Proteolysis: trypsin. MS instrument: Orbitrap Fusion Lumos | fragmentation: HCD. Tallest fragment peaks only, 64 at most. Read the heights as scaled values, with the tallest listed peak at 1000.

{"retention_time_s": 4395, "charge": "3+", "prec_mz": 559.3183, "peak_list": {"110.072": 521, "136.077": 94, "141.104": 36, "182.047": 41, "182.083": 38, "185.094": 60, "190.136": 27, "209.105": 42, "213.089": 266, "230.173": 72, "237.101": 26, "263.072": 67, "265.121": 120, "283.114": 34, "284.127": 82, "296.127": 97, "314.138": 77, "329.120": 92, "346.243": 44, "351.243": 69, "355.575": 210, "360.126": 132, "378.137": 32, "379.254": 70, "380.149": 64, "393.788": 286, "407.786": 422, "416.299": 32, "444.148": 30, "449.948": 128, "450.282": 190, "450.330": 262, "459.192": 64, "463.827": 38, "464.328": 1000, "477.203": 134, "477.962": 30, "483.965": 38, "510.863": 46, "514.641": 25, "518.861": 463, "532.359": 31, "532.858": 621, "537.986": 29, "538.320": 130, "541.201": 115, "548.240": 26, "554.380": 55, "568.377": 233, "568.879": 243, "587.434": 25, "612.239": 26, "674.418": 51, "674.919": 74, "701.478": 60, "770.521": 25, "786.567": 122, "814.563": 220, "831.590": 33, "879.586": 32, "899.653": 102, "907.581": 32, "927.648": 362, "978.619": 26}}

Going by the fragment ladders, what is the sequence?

Given a precursor m/z of 559.3183 and a charge of 3+, the neutral mass equals 1674.933 Da.

Beginning at water plus a proton (19.018), read the y ions from the C-terminus:
y1 182.083: +163.065 = Y
y2 329.120: +147.037 = M(+15.99)
y3 444.148: +115.028 = D
y4 541.201: +97.053 = P
y5 612.239: +71.038 = A
Remainder from the last y ion to MH+: 1063.70 = a gap that this step does not resolve

b ladder, read from the N-terminal end, beginning with a proton (1.007):
b1 587.434: +586.427 = K(+229.16) with the terminal +229.16
b 701.478: +114.044 = possibly N, or G + G
b 814.563: +113.085 = L/I
b 927.648: +113.085 = L/I

Across the two ladders, b 927.648 to the complement of y 612.239: 137.06 = H

These singly charged ions give only part of the sequence: [+229.1629]-K[+229.1629][114.044]LLHAPDM[+15.9949]Y. L is written for L/I.

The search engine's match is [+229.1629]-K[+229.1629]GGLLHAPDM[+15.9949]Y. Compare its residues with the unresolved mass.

The gap of 114.044 is GG, calculated 114.043.
Total: 1674.917 Da calculated, 1674.933 Da from the precursor.

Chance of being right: 99%
Annotation: 464.328 -> b5++; 532.858 -> b6++; 110.072 -> imm(H); 407.786 -> b4++; 927.648 -> b5; 213.089 -> int. PD; 568.879 -> b7++ iso1; 568.377 -> b7++; 814.563 -> b4; 477.203 -> y4-CH4SO; 360.126 -> int. PDM[+15.9949]; 786.567 -> a4; 265.121 -> y2-CH4SO; 541.201 -> y4; 899.653 -> a5; 136.077 -> imm(Y); 329.120 -> y2; 284.127 -> int. APD; 674.919 -> b9++ iso1; 230.173 -> whole tag; 351.243 -> b3++; 263.072 -> int. DM[+15.9949]; 380.149 -> y3-CH4SO; 701.478 -> b3; 185.094 -> int. PD-CO; 674.418 -> b9++; 209.105 -> int. HA; 182.083 -> y1; 444.148 -> y3; 537.986 -> precursor-CH4SO+++; 612.239 -> y5; 548.240 -> y5-CH4SO; 587.434 -> b1